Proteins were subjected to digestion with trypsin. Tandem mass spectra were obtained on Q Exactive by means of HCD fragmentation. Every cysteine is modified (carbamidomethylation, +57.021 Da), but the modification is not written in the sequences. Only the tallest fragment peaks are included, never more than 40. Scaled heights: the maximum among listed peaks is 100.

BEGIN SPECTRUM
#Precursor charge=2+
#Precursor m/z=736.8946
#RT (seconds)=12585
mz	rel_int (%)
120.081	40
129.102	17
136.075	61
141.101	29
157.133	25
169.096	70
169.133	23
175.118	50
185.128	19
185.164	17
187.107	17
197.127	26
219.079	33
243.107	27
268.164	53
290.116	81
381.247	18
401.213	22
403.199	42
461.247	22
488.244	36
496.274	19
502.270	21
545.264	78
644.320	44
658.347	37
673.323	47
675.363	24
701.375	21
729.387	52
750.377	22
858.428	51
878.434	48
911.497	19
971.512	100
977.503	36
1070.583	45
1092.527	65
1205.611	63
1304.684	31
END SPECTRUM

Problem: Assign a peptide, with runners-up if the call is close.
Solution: APVLDVQEFLADR
Est. probability: 90%

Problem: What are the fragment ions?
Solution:
b2 169.096
y9 1092.527
y10 1205.611
b3 268.164
y1 175.118
y7 878.434
immonium F 120.081
y8 977.503
y11 1304.684
a2 141.101
y6 750.377
y12++ 701.375
b5 496.274
b4 381.247

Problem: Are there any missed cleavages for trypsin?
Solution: Missed cleavages: none.

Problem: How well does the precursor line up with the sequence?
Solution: The theoretical value, m/z 736.8908, yields a relative error of +5.1 ppm.

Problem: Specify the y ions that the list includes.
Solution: y1, y6, y7, y8, y9, y10, y11 and y12.

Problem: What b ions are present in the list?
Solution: b2, b3, b4 and b5.